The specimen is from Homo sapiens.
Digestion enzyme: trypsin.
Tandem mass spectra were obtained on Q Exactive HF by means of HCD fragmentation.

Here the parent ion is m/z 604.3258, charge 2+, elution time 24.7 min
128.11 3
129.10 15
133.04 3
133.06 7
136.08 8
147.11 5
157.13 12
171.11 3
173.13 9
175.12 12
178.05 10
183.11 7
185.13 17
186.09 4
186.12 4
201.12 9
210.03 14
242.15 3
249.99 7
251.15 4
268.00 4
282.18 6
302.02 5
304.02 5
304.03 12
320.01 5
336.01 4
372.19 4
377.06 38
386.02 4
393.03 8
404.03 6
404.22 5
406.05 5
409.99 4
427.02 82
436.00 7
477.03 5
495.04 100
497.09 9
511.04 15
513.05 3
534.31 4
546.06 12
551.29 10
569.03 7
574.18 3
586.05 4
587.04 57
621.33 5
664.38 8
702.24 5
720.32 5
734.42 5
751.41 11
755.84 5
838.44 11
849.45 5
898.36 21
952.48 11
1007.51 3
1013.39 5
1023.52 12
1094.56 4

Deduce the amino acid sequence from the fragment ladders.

Precursor neutral mass is 1206.637 Da (m/z 604.3258, charge state 2+).

Series: y; read from: C-terminus; start: water plus a proton (19.018):
y1 175.12: +156.10 = R
y3 404.22: +229.10 = possibly Q + T (order not shown)
y4 551.29: +147.07 = F
y5 664.38: +113.09 = L/I
y6 751.41: +87.03 = S
y7 838.44: +87.03 = S
y8 952.48: +114.04 = N
y9 1023.52: +71.04 = A
y10 1094.56: +71.04 = A
MH+ minus the last y ion: 113.08 = L/I

From these steps alone: LAANSSLF<gap 229.10>R. L is written for L/I.

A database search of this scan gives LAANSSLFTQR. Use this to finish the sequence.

229.10 = TQ (calculated 229.106)
The peptide's calculated mass is 1206.636 Da.

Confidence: 0.99
Peak annotations:
  157.13 a2
  175.12 y1
  185.13 b2
  404.22 y3
  551.29 y4
  664.38 y5
  751.41 y6
  838.44 y7
  952.48 y8
  1023.52 y9
  1094.56 y10